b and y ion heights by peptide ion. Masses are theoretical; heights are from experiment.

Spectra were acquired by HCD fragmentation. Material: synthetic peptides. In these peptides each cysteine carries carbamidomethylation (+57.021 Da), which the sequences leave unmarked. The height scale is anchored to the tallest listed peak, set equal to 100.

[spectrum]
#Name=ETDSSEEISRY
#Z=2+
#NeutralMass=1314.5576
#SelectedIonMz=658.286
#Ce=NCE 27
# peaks
182.0812=6.4 "y1"
231.0975=19.1 "b2"
334.1741=0.2 "y5++"
338.1823=20.0 "y2"
346.1245=15.6 "b3"
398.6954=0.7 "y6++"
425.2143=100.0 "y3"
433.1565=7.5 "b4"
442.2114=2.5 "y7++"
485.7274=1.8 "y8++"
520.1885=2.7 "b5"
538.2984=60.1 "y4"
543.2409=0.9 "y9++"
567.7491=1.3 "b10++"
593.7648=2.1 "y10++"
649.2311=1.1 "b6"
667.3409=60.9 "y5"
796.3835=50.2 "y6"
883.4156=49.8 "y7"
891.3578=0.7 "b8"
970.4476=29.5 "y8"
1085.4746=42.2 "y9"
1134.4910=1.0 "b10"
1186.5222=2.8 "y10"

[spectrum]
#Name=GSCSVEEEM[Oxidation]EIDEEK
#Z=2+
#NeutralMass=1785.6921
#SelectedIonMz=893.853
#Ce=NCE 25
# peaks
145.0608=0.8 "b2"
147.1128=7.5 "y1"
276.1554=10.3 "y2"
305.0914=8.2 "b3"
392.1234=9.3 "b4"
405.1980=9.0 "y3"
491.1919=11.2 "b5"
520.2249=38.8 "y4"
620.2344=8.0 "b6"
633.3090=11.1 "y5"
698.2952=1.2 "y11++"
741.8112=1.1 "y12++"
749.2770=5.9 "b7"
762.3516=10.4 "y6"
821.8265=21.2 "y13++"
865.3426=0.9 "y14++"
878.3196=4.9 "b8"
909.3870=20.6 "y7"
1025.3550=4.5 "b9"
1038.4296=26.9 "y8"
1154.3976=5.1 "b10"
1167.4722=43.4 "y9"
1267.4817=7.6 "b11"
1296.5148=100.0 "y10"
1382.5087=4.3 "b12"
1395.5831=21.0 "y11"
1482.6152=23.1 "y12"
1511.5513=2.8 "b13"
1640.5939=2.1 "b14"

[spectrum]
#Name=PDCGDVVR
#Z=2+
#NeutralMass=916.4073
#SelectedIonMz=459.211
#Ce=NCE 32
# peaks
175.1190=15.0 "y1"
213.0870=25.6 "b2"
274.1874=4.5 "y2"
353.1711=3.6 "y6++"
373.1176=6.4 "b3"
373.2558=20.2 "y3"
410.6845=0.4 "y7++"
488.2827=6.0 "y4"
545.1660=4.7 "b5"
545.3042=29.6 "y5"
644.2344=2.2 "b6"
705.3348=72.0 "y6"
743.3029=0.7 "b7"
820.3618=100.0 "y7"

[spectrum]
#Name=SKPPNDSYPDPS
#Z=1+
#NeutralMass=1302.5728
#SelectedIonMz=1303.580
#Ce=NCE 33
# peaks
203.1026=89.7 "y2"
216.1343=30.2 "b2"
313.1870=18.7 "b3"
415.1823=79.5 "y4"
578.2457=44.9 "y5"
639.3097=21.1 "b6"
889.4050=58.2 "b8"
1088.4531=100.0 "y10"
1101.4847=30.5 "b10"

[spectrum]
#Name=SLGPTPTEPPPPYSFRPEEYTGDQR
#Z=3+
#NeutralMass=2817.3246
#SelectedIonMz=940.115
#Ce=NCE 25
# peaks
175.1190=3.5 "y1"
238.1166=1.4 "y4++"
303.1775=78.3 "y2"
355.1976=21.0 "b4"
456.2453=1.7 "b5"
553.2980=21.2 "b6"
699.3259=1.7 "y11++"
739.3369=1.7 "y6"
868.3795=3.1 "y7"
872.8999=2.6 "y14++"
880.4411=19.7 "b9"
921.4263=9.1 "y15++"
969.9527=100.0 "y16++"
1094.4749=2.5 "y9"
1133.5242=74.9 "y19++"
1232.5745=29.5 "y21++"
1258.5845=21.8 "b23++"

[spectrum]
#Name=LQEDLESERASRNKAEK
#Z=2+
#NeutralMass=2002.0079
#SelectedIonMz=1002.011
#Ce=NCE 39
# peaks
147.1128=9.1 "y1"
242.1499=62.6 "b2"
276.1554=7.6 "y2"
347.1925=20.2 "y3"
371.1925=11.5 "b3"
475.2875=6.3 "y4"
486.2195=21.5 "b4"
530.3045=15.0 "y9++"
589.3304=12.0 "y5"
594.8258=3.0 "y10++"
599.3035=4.6 "b5"
638.3419=34.4 "y11++"
702.8631=5.9 "y12++"
707.8497=11.9 "b12++"
728.3461=4.5 "b6"
759.4052=100.0 "y13++"
764.8712=6.1 "b13++"
816.9186=18.4 "y14++"
828.9186=21.3 "b14++"
832.4636=7.7 "y7"
864.4372=12.1 "b15++"
881.4399=9.1 "y15++"
903.5007=14.9 "y8"
928.9585=43.1 "b16++"
945.4692=4.0 "y16++"
1100.5219=7.5 "b9"

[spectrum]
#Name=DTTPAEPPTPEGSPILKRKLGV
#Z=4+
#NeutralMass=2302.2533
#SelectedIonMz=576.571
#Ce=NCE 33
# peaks
118.0863=2.5 "y1"
175.1077=1.4 "y2"
217.0819=9.6 "b2"
318.1296=1.5 "b3"
407.2871=0.8 "y7++"
465.2890=45.3 "y13+++"
486.2195=2.1 "b5"
498.9716=1.7 "y14+++"
512.3555=8.8 "y9++"
531.3225=1.5 "y15+++"
555.8715=1.5 "y10++"
563.6735=45.0 "y16+++"
572.3879=2.6 "y5"
584.3823=24.7 "y11++"
615.2620=4.7 "b6"
648.9036=17.5 "y12++"
662.7176=4.9 "y19+++"
696.4001=1.1 "y20+++"
697.4299=100.0 "y13++"
700.4828=4.2 "y6"
712.3148=2.4 "b7"
747.9537=8.8 "y14++"
796.4802=13.2 "y15++"
813.5669=5.6 "y7"
845.0065=35.1 "y16++"
909.5278=2.5 "y17++"
926.6509=1.3 "y8"
945.0464=2.7 "y18++"
1023.7037=8.2 "y9"
1167.7572=2.8 "y11"

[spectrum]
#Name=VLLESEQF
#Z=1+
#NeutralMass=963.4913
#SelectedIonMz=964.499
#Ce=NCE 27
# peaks
166.0863=9.1 "y1"
213.1598=100.0 "b2"
294.1448=84.7 "y2"
326.2438=77.1 "b3"
423.1874=19.4 "y3"
455.2864=89.6 "b4"
510.2195=31.2 "y4"
542.3184=40.8 "b5"
639.2620=22.1 "y5"
671.3610=63.1 "b6"
752.3461=34.5 "y6"
799.4196=52.7 "b7"
865.4302=4.0 "y7"

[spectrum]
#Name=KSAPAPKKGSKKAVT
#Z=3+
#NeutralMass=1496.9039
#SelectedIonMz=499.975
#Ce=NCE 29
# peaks
120.0655=6.2 "y1"
216.1343=5.2 "b2"
219.1339=4.5 "y2"
287.1714=5.2 "b3"
404.7556=10.3 "b8++"
409.7584=13.0 "y8++"
522.3322=15.9 "y10++"
540.8298=3.2 "b11++"
604.8773=4.6 "b12++"
606.3771=46.4 "y12++"
640.3959=6.4 "b13++"
641.8957=36.1 "y13++"
680.4090=9.1 "b7"
685.4117=100.0 "y14++"
689.9301=10.3 "b14++"
690.4145=23.4 "y7"
818.5094=6.2 "y8"
1043.6571=3.6 "y10"